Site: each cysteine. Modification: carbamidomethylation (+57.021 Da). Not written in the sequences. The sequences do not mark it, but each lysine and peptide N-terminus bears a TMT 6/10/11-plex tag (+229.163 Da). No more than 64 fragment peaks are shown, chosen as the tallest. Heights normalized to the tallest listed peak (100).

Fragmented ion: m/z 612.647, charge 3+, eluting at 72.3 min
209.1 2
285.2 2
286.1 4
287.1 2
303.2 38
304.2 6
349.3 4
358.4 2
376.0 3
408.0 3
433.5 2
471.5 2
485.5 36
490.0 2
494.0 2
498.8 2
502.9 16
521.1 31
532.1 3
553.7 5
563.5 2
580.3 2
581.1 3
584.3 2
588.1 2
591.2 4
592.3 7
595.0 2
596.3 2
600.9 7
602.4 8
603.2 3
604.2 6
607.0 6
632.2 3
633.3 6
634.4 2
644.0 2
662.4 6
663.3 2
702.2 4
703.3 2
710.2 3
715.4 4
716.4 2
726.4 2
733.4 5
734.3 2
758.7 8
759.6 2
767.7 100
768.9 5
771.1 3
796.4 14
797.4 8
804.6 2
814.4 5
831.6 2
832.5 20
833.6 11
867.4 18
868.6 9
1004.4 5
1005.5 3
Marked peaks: 767.7 is b12 2+ | 303.2 is y2 | 485.5 is b7 2+ | 521.1 is b8 2+ | 832.5 is b6 | 867.4 is y7 | 502.9 is y8 2+ | 796.4 is y6 | 833.6 is b6 M+1 | 797.4 is y6 M+1 | 602.4 is b9 2+ | 633.3 is y5 | 733.4 is b5 | 1004.4 is y8 | 715.4 is b5-H2O | 1005.5 is y8 M+1 | 634.4 is y5 M+1 | 734.3 is b5 M+1 | 716.4 is b5-H2O M+1
First choice: GLMTTVHAYTNDQR
ID confidence: very strong
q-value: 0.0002
Source protein: Glyceraldehyde-3-phosphate dehydrogenase (GAPDH3, A0SNX1)
Position in protein: 188-201
Species: Paratrimastix pyriformis
Neutral mass: 1834.919 Da
Stretches of unproven order: G1-T5, T10-D12, Q13-R14

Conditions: The biological material was derived from Paratrimastix pyriformis. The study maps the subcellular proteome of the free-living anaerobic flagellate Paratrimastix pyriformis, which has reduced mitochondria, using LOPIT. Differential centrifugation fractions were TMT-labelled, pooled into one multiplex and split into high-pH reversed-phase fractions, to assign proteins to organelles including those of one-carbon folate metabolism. Recorded for this sample: material: cells; tmt channels: differential centrifugation subcellular fractions (LOPIT). Proteins were cut into peptides with trypsin. Acquisition details: instrument Orbitrap Fusion, fragmentation CID. The fragment scans are low resolution (about ±0.5 m/z).